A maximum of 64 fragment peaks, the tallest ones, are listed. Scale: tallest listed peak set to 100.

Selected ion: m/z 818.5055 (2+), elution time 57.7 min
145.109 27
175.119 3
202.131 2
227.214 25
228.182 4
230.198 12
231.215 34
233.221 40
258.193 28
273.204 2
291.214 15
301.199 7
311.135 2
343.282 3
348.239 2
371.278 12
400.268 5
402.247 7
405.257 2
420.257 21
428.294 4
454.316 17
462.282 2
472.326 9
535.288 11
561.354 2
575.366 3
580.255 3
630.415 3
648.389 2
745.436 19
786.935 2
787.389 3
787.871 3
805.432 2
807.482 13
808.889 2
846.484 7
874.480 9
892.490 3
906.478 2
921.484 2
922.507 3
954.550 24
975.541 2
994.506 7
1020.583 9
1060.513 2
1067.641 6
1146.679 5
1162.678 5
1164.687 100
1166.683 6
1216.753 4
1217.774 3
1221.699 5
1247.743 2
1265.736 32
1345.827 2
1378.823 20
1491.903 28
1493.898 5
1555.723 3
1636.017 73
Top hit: [+144.1021]-LITPIFK[+144.1021]DEK[+144.1021]
Confidence in the match: confident
Other possibilities: none
Elemental formula: C69[13C]9H130N15[15N]3O19
Theoretical neutral mass: 1634.9973 Da
Precursor mass error: -0.5 ppm
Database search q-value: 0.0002
Taxon: Neisseria gonorrhoeae
Measured neutral mass: 1634.996 Da
Order not fixed by the main ion series: none
Explained peaks:
intact tag: 145.109
a1: 230.198
b1: 258.193
y1-H2O: 273.204
y1: 291.214
a2: 343.282
b2: 371.278
y2-H2O: 402.247
y2: 420.257
b3-H2O: 454.316
b3: 472.326
y3: 535.288
internal IFK[+144.1021]D: 648.389
internal PIFK[+144.1021]D: 745.436
y4: 807.482
internal PIFK[+144.1021]DE: 874.480
y5: 954.550
y6: 1067.641
y7-H2O: 1146.679
y7: 1164.687
b8: 1216.753
y8: 1265.736
y9: 1378.823

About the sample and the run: The sample comes from Neisseria gonorrhoeae. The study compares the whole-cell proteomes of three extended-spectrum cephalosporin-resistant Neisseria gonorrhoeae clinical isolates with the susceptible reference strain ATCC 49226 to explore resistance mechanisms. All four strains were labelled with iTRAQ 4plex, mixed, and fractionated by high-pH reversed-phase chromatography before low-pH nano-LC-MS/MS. Experimental condition: material: cells; medium: GC agar; time: 20 h growth; extract: whole-cell lysate, tryptic peptides; itraq channels: reference strain ATCC 49226 (114) and three cephalosporin-resistant clinical isolates (115, 116, 117). Proteolytic enzyme: trypsin. Instrument used: Q Exactive.